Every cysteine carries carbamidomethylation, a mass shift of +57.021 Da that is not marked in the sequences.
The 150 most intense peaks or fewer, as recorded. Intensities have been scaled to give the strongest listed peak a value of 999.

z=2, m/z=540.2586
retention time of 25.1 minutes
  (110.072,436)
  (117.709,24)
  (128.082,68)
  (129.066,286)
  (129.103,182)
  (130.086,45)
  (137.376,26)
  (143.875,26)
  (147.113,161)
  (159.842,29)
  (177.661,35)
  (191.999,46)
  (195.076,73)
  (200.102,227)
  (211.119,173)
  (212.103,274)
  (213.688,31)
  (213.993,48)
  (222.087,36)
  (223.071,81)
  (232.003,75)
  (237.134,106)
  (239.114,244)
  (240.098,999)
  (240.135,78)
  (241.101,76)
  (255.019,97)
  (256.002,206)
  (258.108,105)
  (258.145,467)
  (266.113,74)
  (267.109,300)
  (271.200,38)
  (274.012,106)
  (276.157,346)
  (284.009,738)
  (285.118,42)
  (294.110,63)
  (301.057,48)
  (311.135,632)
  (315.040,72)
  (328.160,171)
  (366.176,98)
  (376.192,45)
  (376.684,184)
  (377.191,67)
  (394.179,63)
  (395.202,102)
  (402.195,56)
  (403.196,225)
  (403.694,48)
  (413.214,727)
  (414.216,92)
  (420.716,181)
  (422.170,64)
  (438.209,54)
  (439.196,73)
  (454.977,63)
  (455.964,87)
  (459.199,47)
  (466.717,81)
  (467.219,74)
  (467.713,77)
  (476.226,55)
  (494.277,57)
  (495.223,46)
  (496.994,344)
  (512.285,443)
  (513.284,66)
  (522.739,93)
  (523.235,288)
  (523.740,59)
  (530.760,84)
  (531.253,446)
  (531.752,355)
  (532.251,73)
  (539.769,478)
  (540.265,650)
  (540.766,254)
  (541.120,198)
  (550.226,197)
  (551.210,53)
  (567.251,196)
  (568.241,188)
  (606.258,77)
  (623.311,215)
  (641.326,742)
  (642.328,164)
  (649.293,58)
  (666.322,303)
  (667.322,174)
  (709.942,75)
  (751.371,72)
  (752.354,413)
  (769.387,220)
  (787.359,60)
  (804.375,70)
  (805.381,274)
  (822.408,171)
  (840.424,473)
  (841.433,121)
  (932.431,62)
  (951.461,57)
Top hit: (pyro)-QQAQEVHEK
Posterior probability: 99%
Modified residues: cyclisation to pyroglutamate on the N-terminus
Elemental formula: C45H70N14O17
Mass error: -1.6 ppm
Bond coverage: 7 of 8
Protein: Triosephosphate isomerase (TPI1, P60174)
Residues: 180-188
Taxon: Homo sapiens
Neutral mass: 1078.503 Da
Ions assigned: 110.07 immonium H; 129.10 y1-18; 130.09 y1-17; 147.11 y1; 200.10 QA internal; 212.10 a2; 222.09 b2-18; 223.07 b2-17; 237.13 VH internal; 239.11 HE-28 internal; 240.10 b2; 241.10 b2 M+1; 258.11 QE internal; 258.15 y2-18; 267.11 HE internal; 276.16 y2; 294.11 b3-17; 311.14 b3; 328.16 QAQ internal; 366.18 EVH internal; 376.19 y6-18(2+); 376.68 y6-17(2+); 394.18 b7-17(2+); 395.20 y3-18; 413.21 y3; 414.22 y3 M+1; 420.72 y7(2+); 422.17 b4-17; 439.20 b4; 476.23 y8-17(2+); 494.28 y4-18; 495.22 EVHE internal; 512.29 y4; 513.28 y4 M+1; 531.25 prec-18(2+); 531.75 prec-18(2+) M+1; 532.25 prec-18(2+) M+2; 540.27 prec(2+); 540.77 prec(2+) M+1; 550.23 b5-18; 551.21 b5-17; 568.24 b5; 623.31 y5-18; 641.33 y5; 642.33 y5 M+1; 649.29 b6-18; 751.37 y6-18; 752.35 y6-17; 769.39 y6; 804.38 b7; 822.41 y7-18; 840.42 y7; 841.43 y7 M+1; 951.46 y8-17

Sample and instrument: The biological material was derived from Homo sapiens. MS/MS fragmentation: HCD.